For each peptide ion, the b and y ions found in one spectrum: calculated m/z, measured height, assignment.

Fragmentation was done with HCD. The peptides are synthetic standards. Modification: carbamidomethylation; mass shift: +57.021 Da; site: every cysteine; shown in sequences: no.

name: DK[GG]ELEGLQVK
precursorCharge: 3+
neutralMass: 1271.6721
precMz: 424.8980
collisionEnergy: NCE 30
#|ProductMz|RelativeIntensity|Annotation
1|147.113|210|y1
2|244.166|40|y4 2+
3|246.181|230|y2
4|272.676|10|y5 2+
5|358.172|170|b2
6|374.240|190|y3
7|487.215|720|b3
8|487.324|120|y4
9|544.345|1000|y5
10|600.299|180|b4
11|673.388|590|y6
12|786.472|60|y7
13|915.515|40|y8

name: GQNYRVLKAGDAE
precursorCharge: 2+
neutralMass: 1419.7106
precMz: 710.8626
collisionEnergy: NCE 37
#|ProductMz|RelativeIntensity|Annotation
1|148.060|620|y1
2|186.087|920|b2
3|219.098|680|y2
4|300.130|250|b3
5|334.124|70|y3
6|359.685|30|b6 2+
7|391.146|50|y4
8|416.227|30|b7 2+
9|462.183|110|y5
10|463.194|210|b4
11|480.275|60|b8 2+
12|515.793|520|b9 2+
13|544.304|390|b10 2+
14|561.301|40|y10 2+
15|590.278|300|y6
16|601.817|410|b11 2+
17|618.323|30|y11 2+
18|619.295|640|b5
19|637.336|60|b12 2+
20|682.352|20|y12 2+
21|703.362|90|y7
22|718.363|420|b6
23|802.430|50|y8
24|831.447|1000|b7
25|958.532|70|y9
26|959.542|750|b8
27|1030.579|120|b9
28|1087.601|110|b10
29|1121.595|70|y10
30|1202.628|140|b11
31|1235.638|150|y11

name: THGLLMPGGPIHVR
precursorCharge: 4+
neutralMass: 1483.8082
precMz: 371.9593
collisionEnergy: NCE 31
#|ProductMz|RelativeIntensity|Annotation
1|175.119|210|y1
2|206.127|80|y3 2+
3|239.114|330|b2
4|262.669|10|y4 2+
5|274.187|210|y2
6|278.164|260|y8 3+
7|296.135|470|b3
8|311.195|230|y5 2+
9|339.706|200|y6 2+
10|368.217|290|y7 2+
11|409.219|590|b4
12|411.246|520|y3
13|416.743|570|y8 2+
14|522.303|620|b5
15|524.330|190|y4
16|621.383|190|y5
17|653.344|30|b6
18|678.405|310|y6
19|735.426|1000|y7
20|832.479|10|y8

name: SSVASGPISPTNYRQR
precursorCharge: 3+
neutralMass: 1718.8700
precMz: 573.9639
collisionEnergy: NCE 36
#|ProductMz|RelativeIntensity|Annotation
1|175.071|140|b2
2|175.119|110|y1
3|274.140|130|b3
4|303.178|40|y2
5|345.177|40|b4
6|467.746|150|y7 2+
7|511.262|230|y8 2+
8|567.804|80|y9 2+
9|616.331|420|y10 2+
10|622.342|20|y4
11|644.841|560|y11 2+
12|688.357|970|y12 2+
13|723.876|1000|y13 2+
14|773.410|160|y14 2+
15|837.433|10|y6
16|934.485|100|y7
17|1021.517|80|y8
18|1134.601|20|y9